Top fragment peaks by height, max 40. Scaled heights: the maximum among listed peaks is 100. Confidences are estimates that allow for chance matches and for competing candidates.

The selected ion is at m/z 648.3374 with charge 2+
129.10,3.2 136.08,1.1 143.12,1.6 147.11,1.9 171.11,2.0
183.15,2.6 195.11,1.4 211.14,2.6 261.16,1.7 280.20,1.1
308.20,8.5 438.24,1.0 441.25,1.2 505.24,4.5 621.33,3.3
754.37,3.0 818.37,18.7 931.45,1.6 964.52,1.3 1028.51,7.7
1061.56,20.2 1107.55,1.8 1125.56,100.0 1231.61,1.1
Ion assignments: y1 at 147.11; y2 at 261.16; y4 at 505.24; y7 at 818.37; y8 at 931.45; y9 at 1028.51; y10 at 1125.56; b2 at 171.11; y1-H2O at 129.10; y4-CH4SO at 441.25; y7-CH4SO at 754.37; y9-CH4SO at 964.52; y10-CH4SO at 1061.56; y10-H2O at 1107.55; a2 at 143.12; int. PI-CO at 183.15; int. PP at 195.11; int. PI at 211.14; int. PPI at 308.20; int. PPIPSE at 621.33
Candidate: VAPPIPSEPM[+15.9949]NK 98%
Chemical formula: C57H94N14O18S
Precursor error: +0.9 ppm
Backbone bonds with an ion: 7 of 11
Peptide ends: one end was not made by the enzyme
Order not fixed by the main ion series: V1-A2, P6-E8, P9-M10

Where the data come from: Organism(s): Arabidopsis thaliana. Experimental condition: strain: Col-0; material: root; treatment: biotin 150 µM, 1 h; extract: streptavidin pull-down of biotinylated proteins. Proteolysis was carried out with trypsin. The spectra were recorded on Q Exactive HF. Note that fragments of known charge are reported as if singly charged.